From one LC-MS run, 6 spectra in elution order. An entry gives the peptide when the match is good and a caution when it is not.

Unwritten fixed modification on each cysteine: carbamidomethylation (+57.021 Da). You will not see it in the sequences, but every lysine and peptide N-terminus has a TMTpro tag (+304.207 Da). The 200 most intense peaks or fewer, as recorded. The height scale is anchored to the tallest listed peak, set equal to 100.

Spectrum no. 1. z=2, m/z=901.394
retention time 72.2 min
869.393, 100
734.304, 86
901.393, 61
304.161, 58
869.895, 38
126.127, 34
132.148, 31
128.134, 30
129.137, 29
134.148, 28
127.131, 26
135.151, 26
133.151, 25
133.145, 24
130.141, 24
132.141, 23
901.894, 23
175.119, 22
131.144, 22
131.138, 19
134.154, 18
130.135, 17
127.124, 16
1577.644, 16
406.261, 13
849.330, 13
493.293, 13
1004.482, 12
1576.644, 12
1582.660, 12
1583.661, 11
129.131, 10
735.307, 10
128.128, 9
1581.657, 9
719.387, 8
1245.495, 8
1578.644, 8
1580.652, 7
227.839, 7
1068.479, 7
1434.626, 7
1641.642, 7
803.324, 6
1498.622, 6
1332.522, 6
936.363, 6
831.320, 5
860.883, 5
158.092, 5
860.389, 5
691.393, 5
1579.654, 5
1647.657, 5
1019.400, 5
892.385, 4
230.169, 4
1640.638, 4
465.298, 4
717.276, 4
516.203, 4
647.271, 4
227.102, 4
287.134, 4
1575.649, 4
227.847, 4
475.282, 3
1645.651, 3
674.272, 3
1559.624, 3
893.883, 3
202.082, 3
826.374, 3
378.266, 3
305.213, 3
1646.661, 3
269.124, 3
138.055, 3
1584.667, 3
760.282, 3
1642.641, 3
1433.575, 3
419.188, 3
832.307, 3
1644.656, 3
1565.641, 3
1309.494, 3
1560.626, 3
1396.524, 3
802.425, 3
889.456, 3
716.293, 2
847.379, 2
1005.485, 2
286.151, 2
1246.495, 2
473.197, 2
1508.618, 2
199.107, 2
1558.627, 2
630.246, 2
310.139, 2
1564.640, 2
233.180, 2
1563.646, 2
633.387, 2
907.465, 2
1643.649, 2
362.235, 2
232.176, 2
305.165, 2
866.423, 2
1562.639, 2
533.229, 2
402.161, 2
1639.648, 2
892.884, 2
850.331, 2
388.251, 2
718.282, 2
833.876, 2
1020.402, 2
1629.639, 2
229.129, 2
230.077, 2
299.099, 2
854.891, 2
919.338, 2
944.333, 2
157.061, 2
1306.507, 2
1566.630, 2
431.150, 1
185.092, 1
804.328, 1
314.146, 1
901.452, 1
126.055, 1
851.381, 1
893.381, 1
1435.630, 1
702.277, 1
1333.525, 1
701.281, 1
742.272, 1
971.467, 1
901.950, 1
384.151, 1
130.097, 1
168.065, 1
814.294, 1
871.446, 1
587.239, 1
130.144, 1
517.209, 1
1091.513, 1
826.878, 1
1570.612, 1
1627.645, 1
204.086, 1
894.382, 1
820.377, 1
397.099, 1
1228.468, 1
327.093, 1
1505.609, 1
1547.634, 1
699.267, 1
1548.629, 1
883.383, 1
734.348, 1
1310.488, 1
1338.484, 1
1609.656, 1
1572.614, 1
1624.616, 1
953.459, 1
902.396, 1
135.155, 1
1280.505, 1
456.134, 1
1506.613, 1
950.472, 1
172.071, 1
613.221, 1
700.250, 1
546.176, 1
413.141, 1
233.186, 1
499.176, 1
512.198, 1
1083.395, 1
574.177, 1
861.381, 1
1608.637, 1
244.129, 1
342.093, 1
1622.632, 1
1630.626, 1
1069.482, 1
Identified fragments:
175.119	y1
304.161	y2
419.188	y3
533.229	y4
647.271	y5
734.304	y6
849.330	y7
936.363	y8
1083.395	y9
1309.494	y11
1396.524	y12
406.261	b1
493.293	b2
719.387	b4
866.423	b5
953.459	b6
1068.479	b7
1498.622	b11
158.092	y1-NH3
286.151	y2-H2O
287.134	y2-NH3
402.161	y3-NH3
516.203	y4-NH3
630.246	y5-NH3
716.293	y6-H2O
717.276	y6-NH3
831.320	y7-H2O
832.307	y7-NH3
919.338	y8-NH3
1019.400	y9-CH4SO
1245.495	y11-CH4SO
1332.522	y12-CH4SO
475.282	b2-H2O
802.425	b5-CH4SO
889.456	b6-CH4SO
1004.482	b7-CH4SO
1091.513	b8-CH4SO
1434.626	b11-CH4SO
1609.656	b12-H2O
378.266	a1
465.298	a2
691.393	a4
869.393	prec-CH4SO++
892.385	prec-H2O++
901.393	prec++
185.092	int(SP)
199.107	int(PE-CO)
202.082	int(SN)
227.102	int(PE)
230.077	int(ND)
431.150	int(N(+0.98)SNN)
305.213	cleaved tag
126.127	reporter
127.124	reporter
127.131	reporter
128.128	reporter
128.134	reporter
129.131	reporter
129.137	reporter
130.135	reporter
130.141	reporter
130.144	reporter
131.138	reporter
131.144	reporter
132.141	reporter
132.148	reporter
133.145	reporter
133.151	reporter
134.148	reporter
134.154	reporter
135.151	reporter
135.155	reporter
305.165	y2 13C
517.209	y4-NH3 13C
718.282	y6-NH3 13C
735.307	y6 13C
850.331	y7 13C
869.895	prec-CH4SO++ 13C
892.884	prec-H2O++ 13C
893.381	prec-H2O++ 13C2
901.894	prec++ 13C
902.396	prec++ 13C2
1005.485	b7-CH4SO 13C
1020.402	y9-CH4SO 13C
1069.482	b7 13C
1246.495	y11-CH4SO 13C
1310.488	y11 13C
1333.525	y12-CH4SO 13C
1435.630	b11-CH4SO 13C
Interpretation: TSPEM(+15.99)SN(+0.98)SNNDER
Assignment confidence: firm
Could also be: none in contention
Modified residues: oxidation on M5 and deamidation on N7

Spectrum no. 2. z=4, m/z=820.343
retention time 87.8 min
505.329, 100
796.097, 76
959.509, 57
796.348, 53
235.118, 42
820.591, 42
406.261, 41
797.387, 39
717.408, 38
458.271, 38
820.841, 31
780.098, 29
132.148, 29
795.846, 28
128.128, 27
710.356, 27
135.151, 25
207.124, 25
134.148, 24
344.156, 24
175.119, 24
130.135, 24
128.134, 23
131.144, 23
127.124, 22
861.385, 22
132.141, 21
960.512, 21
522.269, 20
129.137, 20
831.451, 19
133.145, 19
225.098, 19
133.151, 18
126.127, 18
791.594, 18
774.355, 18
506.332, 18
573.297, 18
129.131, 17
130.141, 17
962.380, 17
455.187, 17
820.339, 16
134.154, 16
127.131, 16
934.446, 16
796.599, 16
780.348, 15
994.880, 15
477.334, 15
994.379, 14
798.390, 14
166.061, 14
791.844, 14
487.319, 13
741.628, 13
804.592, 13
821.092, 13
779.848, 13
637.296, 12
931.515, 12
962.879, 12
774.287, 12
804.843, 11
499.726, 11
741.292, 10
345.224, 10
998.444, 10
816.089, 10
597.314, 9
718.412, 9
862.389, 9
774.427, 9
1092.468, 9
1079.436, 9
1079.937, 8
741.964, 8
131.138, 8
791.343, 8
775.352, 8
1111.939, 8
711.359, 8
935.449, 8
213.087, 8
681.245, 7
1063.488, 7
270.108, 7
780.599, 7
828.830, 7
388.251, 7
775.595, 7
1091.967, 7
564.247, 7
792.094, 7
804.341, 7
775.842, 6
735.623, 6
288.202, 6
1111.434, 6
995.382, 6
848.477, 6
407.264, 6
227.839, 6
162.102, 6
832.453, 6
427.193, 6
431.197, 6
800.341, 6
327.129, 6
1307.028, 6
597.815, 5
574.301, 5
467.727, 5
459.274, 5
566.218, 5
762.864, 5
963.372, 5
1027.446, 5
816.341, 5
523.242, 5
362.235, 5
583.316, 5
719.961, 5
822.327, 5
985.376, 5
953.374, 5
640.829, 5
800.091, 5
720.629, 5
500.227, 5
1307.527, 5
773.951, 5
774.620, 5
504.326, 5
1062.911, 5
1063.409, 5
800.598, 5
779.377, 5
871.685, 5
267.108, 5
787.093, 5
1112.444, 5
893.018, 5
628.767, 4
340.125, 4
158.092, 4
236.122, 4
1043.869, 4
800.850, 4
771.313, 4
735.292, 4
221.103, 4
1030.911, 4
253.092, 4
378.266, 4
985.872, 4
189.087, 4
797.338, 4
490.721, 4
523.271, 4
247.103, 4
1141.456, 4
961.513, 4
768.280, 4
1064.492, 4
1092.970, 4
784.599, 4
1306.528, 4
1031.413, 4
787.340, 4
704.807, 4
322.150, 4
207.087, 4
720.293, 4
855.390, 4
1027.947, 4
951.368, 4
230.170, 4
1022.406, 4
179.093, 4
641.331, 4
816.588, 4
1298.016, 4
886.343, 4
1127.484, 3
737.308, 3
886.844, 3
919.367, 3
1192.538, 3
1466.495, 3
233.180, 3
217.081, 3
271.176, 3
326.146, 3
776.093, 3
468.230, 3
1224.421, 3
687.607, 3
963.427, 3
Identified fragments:
175.119	y1
288.202	y2
522.269	y4
637.296	y5
774.355	y6
861.385	y7
431.197	y7++
998.444	y8
499.726	y8++
1127.484	y9
564.247	y9++
628.767	y10++
773.951	y19+++
406.261	b1
505.329	b2
717.408	b4
774.427	b5
831.451	b6
959.509	b7
597.314	b9++
158.092	y1-NH3
271.176	y2-NH3
458.271	y4-CH4SO
573.297	y5-CH4SO
710.356	y6-CH4SO
797.387	y7-CH4SO
934.446	y8-CH4SO
467.727	y8-CH4SO++
490.721	y8-H2O++
1063.488	y9-CH4SO
1192.538	y10-CH4SO
771.313	y13-H2O++
828.830	y14-H2O++
886.343	y15-H2O++
994.379	y17-H3PO4++
1062.911	y18-H3PO4++
1111.434	y19-H3PO4++
487.319	b2-H2O
1027.446	b17-H3PO4++
1091.967	b18-H3PO4++
378.266	a1
477.334	a2
931.515	a7
795.846	prec-H3PO4++++
804.341	prec-CH4SO++++
816.089	prec-NH3++++
820.339	prec++++
270.108	int(PN(+0.98)G)
327.129	int(PN(+0.98)GG)
340.125	int(SHD)
455.187	int(PN(+0.98)GGQ)
126.127	reporter
127.124	reporter
127.131	reporter
128.128	reporter
128.134	reporter
129.131	reporter
129.137	reporter
130.135	reporter
130.141	reporter
131.138	reporter
131.144	reporter
132.141	reporter
132.148	reporter
133.145	reporter
133.151	reporter
134.148	reporter
134.154	reporter
135.151	reporter
407.264	b1 13C
459.274	y4-CH4SO 13C
468.230	y8-CH4SO++ 13C
500.227	y8++ 13C
506.332	b2 13C
523.271	y4 13C
574.301	y5-CH4SO 13C
597.815	b9++ 13C
711.359	y6-CH4SO 13C
718.412	b4 13C
774.287	y19+++ 13C
774.620	y19+++ 13C2
775.352	y6 13C
796.097	prec-H3PO4++++ 13C
796.348	prec-H3PO4++++ 13C2
796.599	prec-H3PO4++++ 13C3
798.390	y7-CH4SO 13C
804.592	prec-CH4SO++++ 13C
804.843	prec-CH4SO++++ 13C2
816.341	prec-NH3++++ 13C
816.588	prec-NH3++++ 13C2
820.591	prec++++ 13C
820.841	prec++++ 13C2
821.092	prec++++ 13C3
832.453	b6 13C
862.389	y7 13C
886.844	y15-H2O++ 13C
935.449	y8-CH4SO 13C
960.512	b7 13C
961.513	b7 13C2
994.880	y17-H3PO4++ 13C
995.382	y17-H3PO4++ 13C2
1027.947	b17-H3PO4++ 13C
1063.409	y18-H3PO4++ 13C
1064.492	y9-CH4SO 13C
1092.468	b18-H3PO4++ 13C
1092.970	b18-H3PO4++ 13C2
1111.939	y19-H3PO4++ 13C
1112.444	y19-H3PO4++ 13C2
Interpretation: TVPN(+0.98)GGQPHS(+79.97)EDDSSEEEHSHDSM(+15.99)IR
Assignment confidence: good
Could also be: none in contention
Modified residues: deamidation on N4, phosphorylation on S10 and oxidation on M24

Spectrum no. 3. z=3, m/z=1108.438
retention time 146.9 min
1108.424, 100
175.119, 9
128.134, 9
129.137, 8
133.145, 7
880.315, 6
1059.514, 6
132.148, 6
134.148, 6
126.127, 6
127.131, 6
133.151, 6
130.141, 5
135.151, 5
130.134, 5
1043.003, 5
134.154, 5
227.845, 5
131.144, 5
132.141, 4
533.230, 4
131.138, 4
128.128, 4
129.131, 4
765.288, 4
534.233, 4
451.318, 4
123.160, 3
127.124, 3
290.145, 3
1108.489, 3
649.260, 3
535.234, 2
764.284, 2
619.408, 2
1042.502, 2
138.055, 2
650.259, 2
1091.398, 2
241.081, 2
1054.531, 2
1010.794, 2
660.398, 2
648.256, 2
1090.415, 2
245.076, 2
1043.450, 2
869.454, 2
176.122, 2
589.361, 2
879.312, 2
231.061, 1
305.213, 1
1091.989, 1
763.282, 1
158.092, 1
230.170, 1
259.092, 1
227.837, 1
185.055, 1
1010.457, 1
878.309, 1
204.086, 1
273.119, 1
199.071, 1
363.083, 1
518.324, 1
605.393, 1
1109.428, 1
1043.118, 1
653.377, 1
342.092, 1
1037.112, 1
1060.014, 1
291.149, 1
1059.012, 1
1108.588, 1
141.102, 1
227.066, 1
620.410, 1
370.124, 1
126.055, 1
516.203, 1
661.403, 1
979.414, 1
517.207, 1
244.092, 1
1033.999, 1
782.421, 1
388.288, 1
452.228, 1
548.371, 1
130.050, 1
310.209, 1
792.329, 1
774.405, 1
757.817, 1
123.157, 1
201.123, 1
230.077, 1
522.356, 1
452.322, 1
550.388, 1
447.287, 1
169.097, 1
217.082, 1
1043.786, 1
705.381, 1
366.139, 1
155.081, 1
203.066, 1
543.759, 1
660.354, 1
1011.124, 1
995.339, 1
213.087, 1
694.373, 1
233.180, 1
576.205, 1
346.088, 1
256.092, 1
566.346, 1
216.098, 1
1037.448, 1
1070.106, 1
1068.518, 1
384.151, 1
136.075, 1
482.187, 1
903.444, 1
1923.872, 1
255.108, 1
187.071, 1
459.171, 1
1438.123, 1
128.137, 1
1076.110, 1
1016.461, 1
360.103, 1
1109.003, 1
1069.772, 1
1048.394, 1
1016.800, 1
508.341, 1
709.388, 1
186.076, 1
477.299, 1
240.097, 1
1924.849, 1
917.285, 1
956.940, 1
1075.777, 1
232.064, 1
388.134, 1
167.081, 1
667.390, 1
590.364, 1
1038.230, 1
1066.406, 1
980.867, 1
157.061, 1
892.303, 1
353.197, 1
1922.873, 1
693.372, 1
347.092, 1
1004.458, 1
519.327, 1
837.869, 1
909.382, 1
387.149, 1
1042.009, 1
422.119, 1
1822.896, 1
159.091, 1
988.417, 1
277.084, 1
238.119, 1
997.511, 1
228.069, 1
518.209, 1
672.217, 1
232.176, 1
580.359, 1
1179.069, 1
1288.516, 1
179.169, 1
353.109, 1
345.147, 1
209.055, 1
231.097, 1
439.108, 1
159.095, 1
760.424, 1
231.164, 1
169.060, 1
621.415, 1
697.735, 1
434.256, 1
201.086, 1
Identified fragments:
451.318	y1
566.346	y2
653.377	y3
782.421	y4
869.454	y5
997.511	y6
1054.531	y7
434.256	b1
705.381	b3
353.197	b3++
774.405	b4-H3PO4
903.444	b5-H3PO4
452.228	b5-H3PO4++
757.817	b10-H3PO4++
1075.777	prec-H3PO4+++
305.213	cleaved tag
126.127	reporter
127.124	reporter
127.131	reporter
128.128	reporter
128.134	reporter
128.137	reporter
129.131	reporter
129.137	reporter
130.134	reporter
130.141	reporter
131.138	reporter
131.144	reporter
132.141	reporter
132.148	reporter
133.145	reporter
133.151	reporter
134.148	reporter
134.154	reporter
135.151	reporter
452.322	y1 13C
1076.110	prec-H3PO4+++ 13C
Interpretation: ERDS(+79.97)ELS(+79.97)DTDS(+79.97)GCCLGQSESDK
Assignment confidence: tentative
Could also be: ERDS(+79.97)ELSDT(+79.97)DS(+79.97)GCCLGQSESDK (speculative); ERDS(+79.97)ELS(+79.97)DT(+79.97)DSGCCLGQSESDK (speculative)
These differ only in where the modification sits.

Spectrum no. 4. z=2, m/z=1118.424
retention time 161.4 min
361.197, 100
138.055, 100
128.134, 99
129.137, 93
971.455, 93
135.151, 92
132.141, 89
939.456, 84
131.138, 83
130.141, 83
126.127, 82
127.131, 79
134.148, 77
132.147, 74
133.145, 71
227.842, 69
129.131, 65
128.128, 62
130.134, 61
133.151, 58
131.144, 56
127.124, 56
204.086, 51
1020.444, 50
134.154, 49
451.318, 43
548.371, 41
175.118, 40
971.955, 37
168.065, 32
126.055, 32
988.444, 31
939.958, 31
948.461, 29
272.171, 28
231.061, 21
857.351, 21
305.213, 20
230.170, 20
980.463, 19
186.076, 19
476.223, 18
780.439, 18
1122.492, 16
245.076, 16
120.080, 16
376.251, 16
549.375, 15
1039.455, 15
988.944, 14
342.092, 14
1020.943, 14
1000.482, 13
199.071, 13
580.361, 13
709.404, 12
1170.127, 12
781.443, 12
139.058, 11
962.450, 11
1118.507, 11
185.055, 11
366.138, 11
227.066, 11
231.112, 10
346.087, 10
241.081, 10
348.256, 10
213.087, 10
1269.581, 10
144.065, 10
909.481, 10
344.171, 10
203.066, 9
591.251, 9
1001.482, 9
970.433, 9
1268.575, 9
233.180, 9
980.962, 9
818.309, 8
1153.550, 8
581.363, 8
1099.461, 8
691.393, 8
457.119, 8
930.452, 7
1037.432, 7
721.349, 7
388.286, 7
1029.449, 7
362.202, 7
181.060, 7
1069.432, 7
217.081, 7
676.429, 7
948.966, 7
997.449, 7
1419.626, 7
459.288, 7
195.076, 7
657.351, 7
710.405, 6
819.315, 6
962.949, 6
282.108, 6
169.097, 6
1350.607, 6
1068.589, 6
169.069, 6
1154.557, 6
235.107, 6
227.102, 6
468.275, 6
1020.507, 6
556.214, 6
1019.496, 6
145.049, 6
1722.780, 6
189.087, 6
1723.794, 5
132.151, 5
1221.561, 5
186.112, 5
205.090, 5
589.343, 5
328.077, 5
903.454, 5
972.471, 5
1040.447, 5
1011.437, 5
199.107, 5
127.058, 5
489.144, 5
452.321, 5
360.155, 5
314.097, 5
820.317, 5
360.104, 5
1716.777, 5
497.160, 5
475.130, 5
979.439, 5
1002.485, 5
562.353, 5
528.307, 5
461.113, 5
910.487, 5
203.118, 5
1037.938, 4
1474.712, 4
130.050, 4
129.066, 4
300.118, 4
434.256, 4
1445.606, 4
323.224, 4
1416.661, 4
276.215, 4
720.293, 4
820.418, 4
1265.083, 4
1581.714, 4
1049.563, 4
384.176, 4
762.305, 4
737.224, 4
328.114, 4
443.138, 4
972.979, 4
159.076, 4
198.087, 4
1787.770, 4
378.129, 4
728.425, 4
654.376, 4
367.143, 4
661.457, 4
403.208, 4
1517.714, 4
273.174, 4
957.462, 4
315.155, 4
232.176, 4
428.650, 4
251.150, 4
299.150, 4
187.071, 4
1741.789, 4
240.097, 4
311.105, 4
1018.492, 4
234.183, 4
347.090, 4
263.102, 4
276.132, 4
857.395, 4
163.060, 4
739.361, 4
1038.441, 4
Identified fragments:
175.118	y1
361.197	y2
476.223	y3
591.251	y4
720.293	y5
857.351	y6
970.433	y7
376.251	b1
344.171	y2-NH3
1039.455	y8-H3PO4
459.288	b2-CH4SO
721.349	b4-H3PO4
820.418	b5-H3PO4
348.256	a1
1069.432	prec-H3PO4++
305.213	cleaved tag
126.127	reporter
127.124	reporter
127.131	reporter
128.128	reporter
128.134	reporter
129.131	reporter
129.137	reporter
130.134	reporter
130.141	reporter
131.138	reporter
131.144	reporter
132.141	reporter
132.147	reporter
132.151	reporter
133.145	reporter
133.151	reporter
134.148	reporter
134.154	reporter
135.151	reporter
362.202	y2 13C
Interpretation: AM(+15.99)S(+79.97)EVT(+79.97)S(+79.97)LHEDDWR
Assignment confidence: good
Could also be: none in contention
Modified residues: oxidation on M2, phosphorylation on S3, phosphorylation on T6 and phosphorylation on S7

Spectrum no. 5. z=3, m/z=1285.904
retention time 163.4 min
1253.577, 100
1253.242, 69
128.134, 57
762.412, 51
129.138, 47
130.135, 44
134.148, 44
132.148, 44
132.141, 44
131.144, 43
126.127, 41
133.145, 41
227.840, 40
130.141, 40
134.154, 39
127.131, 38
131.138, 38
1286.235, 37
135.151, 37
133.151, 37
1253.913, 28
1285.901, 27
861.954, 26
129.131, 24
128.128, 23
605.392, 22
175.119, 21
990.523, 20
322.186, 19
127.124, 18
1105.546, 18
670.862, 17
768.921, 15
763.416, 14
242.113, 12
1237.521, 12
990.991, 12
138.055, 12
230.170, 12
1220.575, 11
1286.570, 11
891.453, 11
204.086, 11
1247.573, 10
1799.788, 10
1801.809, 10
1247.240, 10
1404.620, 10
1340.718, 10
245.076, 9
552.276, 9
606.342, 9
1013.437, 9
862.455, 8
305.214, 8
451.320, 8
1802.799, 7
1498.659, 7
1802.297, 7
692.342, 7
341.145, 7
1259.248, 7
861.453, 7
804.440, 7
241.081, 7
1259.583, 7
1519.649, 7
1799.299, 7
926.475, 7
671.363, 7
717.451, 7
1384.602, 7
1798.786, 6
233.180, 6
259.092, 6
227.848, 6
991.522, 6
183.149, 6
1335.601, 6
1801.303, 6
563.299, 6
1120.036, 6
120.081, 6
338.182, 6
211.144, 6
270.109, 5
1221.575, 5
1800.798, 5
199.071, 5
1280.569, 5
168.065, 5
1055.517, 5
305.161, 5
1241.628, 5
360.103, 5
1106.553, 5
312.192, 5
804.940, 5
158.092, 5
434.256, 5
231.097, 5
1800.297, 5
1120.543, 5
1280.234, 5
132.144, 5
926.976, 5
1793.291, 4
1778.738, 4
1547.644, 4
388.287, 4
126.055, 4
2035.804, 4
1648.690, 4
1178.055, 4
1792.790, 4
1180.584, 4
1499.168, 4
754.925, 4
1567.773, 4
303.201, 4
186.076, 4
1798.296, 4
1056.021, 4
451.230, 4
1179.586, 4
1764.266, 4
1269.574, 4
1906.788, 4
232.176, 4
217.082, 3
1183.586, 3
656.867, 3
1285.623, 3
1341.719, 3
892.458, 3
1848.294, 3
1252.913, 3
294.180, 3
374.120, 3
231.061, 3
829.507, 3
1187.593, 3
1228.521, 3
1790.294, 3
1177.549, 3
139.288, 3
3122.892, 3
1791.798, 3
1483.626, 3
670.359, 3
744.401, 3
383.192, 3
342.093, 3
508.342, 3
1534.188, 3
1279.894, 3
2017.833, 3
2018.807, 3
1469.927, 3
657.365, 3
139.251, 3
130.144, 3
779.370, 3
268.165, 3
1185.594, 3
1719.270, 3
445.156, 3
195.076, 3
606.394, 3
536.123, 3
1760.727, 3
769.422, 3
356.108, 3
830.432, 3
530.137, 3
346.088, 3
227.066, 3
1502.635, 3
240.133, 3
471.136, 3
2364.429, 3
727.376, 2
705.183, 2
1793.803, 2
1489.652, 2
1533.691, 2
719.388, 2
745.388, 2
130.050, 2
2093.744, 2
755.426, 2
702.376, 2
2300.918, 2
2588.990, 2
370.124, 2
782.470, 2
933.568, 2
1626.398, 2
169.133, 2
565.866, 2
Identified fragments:
175.119	y1
322.186	y2
451.230	y3
552.276	y4
762.412	y6
891.453	y7
990.523	y8
1105.546	y9
1220.575	y10
1335.601	y11
434.256	b1
563.299	b2
692.342	b3
779.370	b4
606.342	b5++
1340.718	b6
670.862	b6++
719.388	b7++
768.921	b8++
804.440	b9++
861.954	b10++
926.475	b11++
990.991	b12++
1055.517	b13++
1120.036	b14++
1177.549	b15++
1547.644	b21++
158.092	y1-NH3
305.161	y2-NH3
744.401	y6-H2O
745.388	y6-NH3
1404.620	y12-H3PO4
1519.649	y13-H3PO4
1648.690	y14-H3PO4
1906.788	y16-H3PO4
2035.804	y17-H3PO4
1533.691	y24-H3PO4++
1269.574	b17-H3PO4++
1384.602	b19-H3PO4++
1498.659	b21-H3PO4++
1253.242	prec-H3PO4+++
1279.894	prec-H2O+++
1285.901	prec+++
183.149	int(PI-CO)
199.071	int(ES-H2O)
211.144	int(PI)
217.082	int(ES)
227.066	int(DE-H2O)
231.061	int(DD)
231.097	int(TE)
241.081	int(EE-H2O)
245.076	int(DE)
259.092	int(EE)
268.165	int(PVA)
294.180	int(PIT-H2O)
312.192	int(PIT)
346.088	int(DDD)
356.108	int(DEE-H2O)
374.120	int(DEE)
383.192	int(PVAD)
445.156	int(ADEE)
120.081	F immonium
305.214	cleaved tag
126.127	reporter
127.124	reporter
127.131	reporter
128.128	reporter
128.134	reporter
129.131	reporter
129.138	reporter
130.135	reporter
130.141	reporter
130.144	reporter
131.138	reporter
131.144	reporter
132.141	reporter
132.144	reporter
132.148	reporter
133.145	reporter
133.151	reporter
134.148	reporter
134.154	reporter
135.151	reporter
671.363	b6++ 13C
763.416	y6 13C
769.422	b8++ 13C
804.940	b9++ 13C
862.455	b10++ 13C
892.458	y7 13C
926.976	b11++ 13C
991.522	y8 13C
1056.021	b13++ 13C
1106.553	y9 13C
1120.543	b14++ 13C
1178.055	b15++ 13C
1221.575	y10 13C
1253.577	prec-H3PO4+++ 13C
1253.913	prec-H3PO4+++ 13C2
1280.234	prec-H2O+++ 13C
1280.569	prec-H2O+++ 13C2
1286.235	prec+++ 13C
1286.570	prec+++ 13C2
1341.719	b6 13C
1499.168	b21-H3PO4++ 13C
1534.188	y24-H3PO4++ 13C
Interpretation: EEESKEPVADEEEEDS(+79.97)DDDVEPITEFR
Assignment confidence: firm
Could also be: none in contention
Modified residues: phosphorylation on S16

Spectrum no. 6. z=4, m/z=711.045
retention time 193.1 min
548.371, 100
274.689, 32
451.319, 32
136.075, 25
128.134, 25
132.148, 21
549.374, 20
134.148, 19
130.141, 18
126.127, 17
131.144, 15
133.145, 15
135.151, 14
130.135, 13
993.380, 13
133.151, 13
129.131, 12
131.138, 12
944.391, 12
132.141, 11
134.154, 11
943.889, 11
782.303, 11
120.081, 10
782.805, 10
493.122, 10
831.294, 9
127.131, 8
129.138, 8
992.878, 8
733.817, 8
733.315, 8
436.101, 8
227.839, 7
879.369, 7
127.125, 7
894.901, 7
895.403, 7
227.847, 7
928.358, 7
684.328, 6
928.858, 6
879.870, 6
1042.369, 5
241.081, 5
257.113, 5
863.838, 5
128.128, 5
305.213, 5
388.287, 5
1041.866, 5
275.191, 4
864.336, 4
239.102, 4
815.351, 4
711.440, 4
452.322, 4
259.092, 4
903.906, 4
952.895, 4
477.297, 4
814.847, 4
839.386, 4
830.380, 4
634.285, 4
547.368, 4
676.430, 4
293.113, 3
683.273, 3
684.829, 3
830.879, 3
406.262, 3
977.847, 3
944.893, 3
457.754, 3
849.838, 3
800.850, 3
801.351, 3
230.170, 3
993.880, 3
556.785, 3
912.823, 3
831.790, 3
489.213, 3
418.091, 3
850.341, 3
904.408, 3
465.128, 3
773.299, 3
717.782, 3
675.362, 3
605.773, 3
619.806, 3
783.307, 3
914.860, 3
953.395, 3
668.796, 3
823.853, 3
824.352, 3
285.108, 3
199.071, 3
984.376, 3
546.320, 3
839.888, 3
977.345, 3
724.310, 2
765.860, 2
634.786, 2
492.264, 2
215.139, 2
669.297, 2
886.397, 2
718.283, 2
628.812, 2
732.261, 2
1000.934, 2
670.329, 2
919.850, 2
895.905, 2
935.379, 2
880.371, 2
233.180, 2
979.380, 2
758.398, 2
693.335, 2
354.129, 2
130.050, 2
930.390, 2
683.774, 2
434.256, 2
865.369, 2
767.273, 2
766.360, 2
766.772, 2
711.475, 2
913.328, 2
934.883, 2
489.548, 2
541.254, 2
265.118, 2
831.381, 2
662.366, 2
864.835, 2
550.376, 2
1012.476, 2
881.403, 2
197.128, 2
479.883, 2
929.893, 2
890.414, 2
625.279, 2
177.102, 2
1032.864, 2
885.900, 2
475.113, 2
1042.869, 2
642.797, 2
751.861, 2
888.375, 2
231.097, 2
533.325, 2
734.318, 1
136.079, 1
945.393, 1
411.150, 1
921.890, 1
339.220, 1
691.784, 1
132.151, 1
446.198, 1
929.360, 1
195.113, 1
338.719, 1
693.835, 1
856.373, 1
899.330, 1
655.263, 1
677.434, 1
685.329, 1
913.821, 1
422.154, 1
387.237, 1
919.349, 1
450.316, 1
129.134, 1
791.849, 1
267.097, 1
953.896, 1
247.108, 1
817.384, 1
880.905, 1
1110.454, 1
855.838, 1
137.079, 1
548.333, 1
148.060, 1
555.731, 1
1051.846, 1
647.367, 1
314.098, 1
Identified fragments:
451.319	y1
548.371	y2
274.689	y2++
406.262	b1
477.297	b2
1110.454	b6
555.731	b6++
732.261	b9++
387.237	y4-NH3++
546.320	b3-H3PO4
675.362	b4-H3PO4
856.373	b5-H3PO4
1012.476	b6-H3PO4
683.273	b9-H3PO4++
766.772	b10-H3PO4++
831.294	b11-H3PO4++
912.823	b12-H3PO4++
977.345	b13-H3PO4++
1041.866	b14-H3PO4++
231.097	int(EE-CO)
241.081	int(EE-H2O)
259.092	int(EE)
265.118	int(EY-CO)
293.113	int(EY)
422.154	int(EYE)
136.075	Y immonium
305.213	cleaved tag
126.127	reporter
127.125	reporter
127.131	reporter
128.128	reporter
128.134	reporter
129.131	reporter
129.134	reporter
129.138	reporter
130.135	reporter
130.141	reporter
131.138	reporter
131.144	reporter
132.141	reporter
132.148	reporter
132.151	reporter
133.145	reporter
133.151	reporter
134.148	reporter
134.154	reporter
135.151	reporter
137.079	Y immonium 13C
275.191	y2++ 13C
452.322	y1 13C
549.374	y2 13C
550.376	y2 13C2
683.774	b9-H3PO4++ 13C
767.273	b10-H3PO4++ 13C
831.790	b11-H3PO4++ 13C
913.328	b12-H3PO4++ 13C
977.847	b13-H3PO4++ 13C
1042.369	b14-H3PO4++ 13C
1042.869	b14-H3PO4++ 13C2
Interpretation: TAS(+79.97)ET(+79.97)RS(+79.97)EGS(+79.97)EYEEIPK
Assignment confidence: good
Could also be: none in contention
Modified residues: phosphorylation on S3, phosphorylation on T5, phosphorylation on S7 and phosphorylation on S10

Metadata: Sample source (organism): Homo sapiens. Sample details: method: TMTpro 18-plex, Orbitrap HCD MS2. The sample was digested using trypsin. Fragmentation = HCD.